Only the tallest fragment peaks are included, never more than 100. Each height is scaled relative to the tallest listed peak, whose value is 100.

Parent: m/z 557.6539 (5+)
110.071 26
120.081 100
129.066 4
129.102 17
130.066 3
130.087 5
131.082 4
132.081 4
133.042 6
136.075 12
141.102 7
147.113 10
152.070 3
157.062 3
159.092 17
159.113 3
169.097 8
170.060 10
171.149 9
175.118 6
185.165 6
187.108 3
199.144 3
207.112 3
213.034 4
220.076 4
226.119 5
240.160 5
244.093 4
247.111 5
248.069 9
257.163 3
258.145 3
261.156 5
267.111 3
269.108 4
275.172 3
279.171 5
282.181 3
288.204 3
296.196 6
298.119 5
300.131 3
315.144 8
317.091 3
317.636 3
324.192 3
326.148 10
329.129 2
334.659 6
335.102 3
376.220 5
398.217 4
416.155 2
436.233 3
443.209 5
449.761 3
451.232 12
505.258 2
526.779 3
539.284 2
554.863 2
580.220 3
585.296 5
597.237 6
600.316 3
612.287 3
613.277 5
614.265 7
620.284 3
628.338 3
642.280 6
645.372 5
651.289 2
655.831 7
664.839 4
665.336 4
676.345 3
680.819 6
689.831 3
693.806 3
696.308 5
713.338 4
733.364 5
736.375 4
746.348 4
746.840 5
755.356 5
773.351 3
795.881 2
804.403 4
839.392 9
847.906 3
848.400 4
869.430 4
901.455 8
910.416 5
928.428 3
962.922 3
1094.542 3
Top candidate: WQQGNVFSC[Carbamidomethyl]SVMHEALHN[Ammonia-loss]HYTQK - moderate, 75%
Ions assigned: 120.081 [immonium F], 110.071 [immonium H], 159.092 [immonium W], 129.102 [y1-H2O], 451.232 [internal-HEAL], 136.075 [immonium Y], 147.113 [y1], 839.392 [y14²⁺], 248.069 [internal-SC[Carbamidomethyl]], 169.097 [internal-SV-H2O], 315.144 [b2], 614.265 [b5], 642.280 [y16³⁺], 597.237 [b5-NH3], 680.819 [y11²⁺], 133.042 [immonium C(cam)], 910.416 [y7], 130.087 [y1-NH3], 226.119 [y5³⁺], 613.277 [y15³⁺], 376.220 [y3], 696.308 [b6-NH3], 298.119 [b2-NH3], 443.209 [b3], 755.356 [y6-H2O], 746.348 [y12²⁺], 713.338 [b6], 269.108 [internal-MH], 220.076 [internal-SC[Carbamidomethyl]-CO], 257.163 [y2-H2O], 267.111 [internal-HE], 335.102 [internal-SC[Carbamidomethyl]S], 1094.542 [y9], 258.145 [y2-NH3], 159.113 [internal-SV-CO], 187.108 [internal-SV], 300.131 [internal-QGN], 962.922 [y16²⁺], 317.091 [internal-SC[Carbamidomethyl]S-H2O], 773.351 [y6], 676.345 [y5], 612.287 [y10²⁺], 275.172 [y2], 539.284 [y4], 795.881 [y13²⁺]

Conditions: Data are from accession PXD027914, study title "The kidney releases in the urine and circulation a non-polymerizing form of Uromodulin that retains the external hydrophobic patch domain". The biological source of the sample is Homo sapiens. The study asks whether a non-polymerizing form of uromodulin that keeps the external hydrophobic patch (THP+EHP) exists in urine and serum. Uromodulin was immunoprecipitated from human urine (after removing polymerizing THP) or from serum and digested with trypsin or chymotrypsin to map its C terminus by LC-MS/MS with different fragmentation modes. The sample: material: urine; method: Orbitrap Exploris 480, FAIMS 3 compensation voltages, 180 min gradient. Digested with trypsin. MS/MS fragmentation: HCD.